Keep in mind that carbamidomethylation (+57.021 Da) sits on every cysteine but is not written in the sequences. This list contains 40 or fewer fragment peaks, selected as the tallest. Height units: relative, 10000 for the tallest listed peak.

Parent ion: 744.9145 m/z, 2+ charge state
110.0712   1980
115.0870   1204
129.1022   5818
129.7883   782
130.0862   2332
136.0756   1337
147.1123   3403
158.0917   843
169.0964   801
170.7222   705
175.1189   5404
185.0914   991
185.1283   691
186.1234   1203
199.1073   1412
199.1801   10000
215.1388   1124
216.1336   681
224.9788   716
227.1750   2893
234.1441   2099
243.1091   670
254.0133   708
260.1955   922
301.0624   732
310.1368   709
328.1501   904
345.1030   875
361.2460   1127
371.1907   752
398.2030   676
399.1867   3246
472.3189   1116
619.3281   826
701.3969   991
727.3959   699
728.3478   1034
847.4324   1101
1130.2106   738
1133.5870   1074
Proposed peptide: LIETGKEVEETLK, probability 99%
PTMs: none
Calculated mass: 1487.8083 Da
Precursor error: +4.1 ppm
Matched intensity: 44%
Protein: Dynein axonemal heavy chain 7 (CHLRE_05g244250v5, A0A2K3DSC5)
Neutral mass: 1487.814 Da
Order not shown by the fragments: E3-K6, E7-V8
Matched peaks:
110.0712   1980 ?
115.0870   1204 ?
129.1022   5818 y1-H2O
129.7883   782 ?
130.0862   2332 y1-NH3
136.0756   1337 ?
147.1123   3403 y1
158.0917   843 ?
169.0964   801 ?
170.7222   705 ?
175.1189   5404 ?
185.0914   991 ?
185.1283   691 ?
186.1234   1203 ?
199.1073   1412 ?
199.1801   10000 a2
215.1388   1124 ?
216.1336   681 ?
224.9788   716 ?
227.1750   2893 b2
234.1441   2099 ?
243.1091   670 ?
254.0133   708 ?
260.1955   922 y2
301.0624   732 ?
310.1368   709 ?
328.1501   904 ?
345.1030   875 ?
361.2460   1127 y3
371.1907   752 ?
398.2030   676 ?
399.1867   3246 ?
472.3189   1116 ?
619.3281   826 y5
701.3969   991 ?
727.3959   699 ?
728.3478   1034 ?
847.4324   1101 y7
1130.2106   738 ?
1133.5870   1074 ?

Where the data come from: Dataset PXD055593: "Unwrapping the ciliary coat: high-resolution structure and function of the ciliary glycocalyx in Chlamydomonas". Organism(s): Chlamydomonas reinhardtii. Conditions of this sample: strain: M32; genotype: wild type; material: isolated cilia. For digestion, trypsin was used. Fragment spectra were generated by HCD and measured on Q Exactive HF.